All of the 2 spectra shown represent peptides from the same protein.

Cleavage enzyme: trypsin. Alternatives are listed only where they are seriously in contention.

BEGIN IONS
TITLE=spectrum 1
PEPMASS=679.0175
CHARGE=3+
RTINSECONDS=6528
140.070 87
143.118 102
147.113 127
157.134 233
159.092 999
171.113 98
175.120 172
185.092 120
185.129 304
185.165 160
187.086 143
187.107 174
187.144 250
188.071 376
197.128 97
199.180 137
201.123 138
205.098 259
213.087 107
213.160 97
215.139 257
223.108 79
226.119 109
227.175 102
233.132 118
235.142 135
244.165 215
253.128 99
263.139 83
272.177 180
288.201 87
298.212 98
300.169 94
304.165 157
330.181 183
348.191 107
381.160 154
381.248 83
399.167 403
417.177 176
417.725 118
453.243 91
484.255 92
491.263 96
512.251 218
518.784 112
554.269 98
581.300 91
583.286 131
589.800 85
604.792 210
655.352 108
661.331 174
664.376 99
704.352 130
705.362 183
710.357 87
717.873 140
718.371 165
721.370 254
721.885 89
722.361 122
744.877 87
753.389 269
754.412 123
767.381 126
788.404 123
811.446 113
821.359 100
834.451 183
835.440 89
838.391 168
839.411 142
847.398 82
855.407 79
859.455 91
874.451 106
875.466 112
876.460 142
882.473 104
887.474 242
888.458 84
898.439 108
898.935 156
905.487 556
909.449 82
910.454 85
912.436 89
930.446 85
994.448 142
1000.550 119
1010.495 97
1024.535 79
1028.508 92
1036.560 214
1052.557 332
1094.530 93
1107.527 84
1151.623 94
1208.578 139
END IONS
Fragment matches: 159.092 is imm W, 213.087 is b2-H2O, 253.128 is y2, 298.212 is int(LAL), 399.167 is b3-H2O, 417.177 is b3, 512.251 is b4-H2O, 554.269 is y9++, 581.300 is y5, 583.286 is b5-H2O, 604.792 is y10++, 661.331 is y11++, 717.873 is y12++, 718.371 is y6, 744.877 is y13-NH3++, 753.389 is y13++, 847.398 is y7, 930.446 is y8-CH4SO, 994.448 is y8, 1107.527 is y9, 1208.578 is y10
Interpretation: ETWLALLTIM(+15.99)EHTLNHP (99%)

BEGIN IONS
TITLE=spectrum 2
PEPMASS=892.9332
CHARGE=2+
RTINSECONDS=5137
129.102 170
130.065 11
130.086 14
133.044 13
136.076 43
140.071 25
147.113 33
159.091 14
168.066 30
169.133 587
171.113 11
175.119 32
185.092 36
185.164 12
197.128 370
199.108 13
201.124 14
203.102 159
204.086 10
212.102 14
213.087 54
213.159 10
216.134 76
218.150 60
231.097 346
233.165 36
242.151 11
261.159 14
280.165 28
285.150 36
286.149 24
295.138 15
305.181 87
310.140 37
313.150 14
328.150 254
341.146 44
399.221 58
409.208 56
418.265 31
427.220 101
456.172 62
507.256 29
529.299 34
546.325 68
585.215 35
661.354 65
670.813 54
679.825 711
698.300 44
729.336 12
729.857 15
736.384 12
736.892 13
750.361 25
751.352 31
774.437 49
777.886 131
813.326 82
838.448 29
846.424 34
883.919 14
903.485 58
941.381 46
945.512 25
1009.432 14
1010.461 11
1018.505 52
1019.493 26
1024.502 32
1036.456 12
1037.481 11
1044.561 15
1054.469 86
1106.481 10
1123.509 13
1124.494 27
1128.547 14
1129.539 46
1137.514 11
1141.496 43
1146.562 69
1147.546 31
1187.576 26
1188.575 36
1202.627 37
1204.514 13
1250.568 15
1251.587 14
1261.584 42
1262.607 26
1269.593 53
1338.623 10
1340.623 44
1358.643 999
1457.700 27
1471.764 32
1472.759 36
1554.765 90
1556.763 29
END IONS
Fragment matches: 169.133 is int(PV-CO), 197.128 is int(PV), 201.124 is y2-NH3, 203.102 is a2, 213.087 is b2-H2O, 216.134 is int(SK), 218.150 is y2, 231.097 is b2, 242.151 is int(QL), 305.181 is y3, 310.140 is b3-H2O, 328.150 is b3, 341.146 is int(PDQ), 399.221 is a4, 409.208 is b4-H2O, 418.265 is y4, 427.220 is b4, 456.172 is int(PDQD), 529.299 is y5-NH3, 546.325 is y5, 585.215 is int(PDQDE), 661.354 is y6, 679.825 is y12++, 698.300 is int(PDQDEL), 774.437 is y7, 777.886 is y14++, 883.919 is parent-H2O++, 903.485 is y8, 1018.505 is y9, 1128.547 is y10-H2O, 1129.539 is y10-NH3, 1146.562 is y10, 1261.584 is y11, 1340.623 is y12-H2O, 1358.643 is y12, 1457.700 is y13, 1554.765 is y14
Interpretation: TEPVPDQDELDQLSKA (99%)

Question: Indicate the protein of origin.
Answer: Carboxypeptidase A1 (CPA1, P15085, Homo sapiens).

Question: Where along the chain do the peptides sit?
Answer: TEPVPDQDELDQLSKA (320-335), ETWLALLTIMEHTLNHP (402-418).

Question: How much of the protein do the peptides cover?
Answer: Sequence coverage: 33/419 residues, 8%.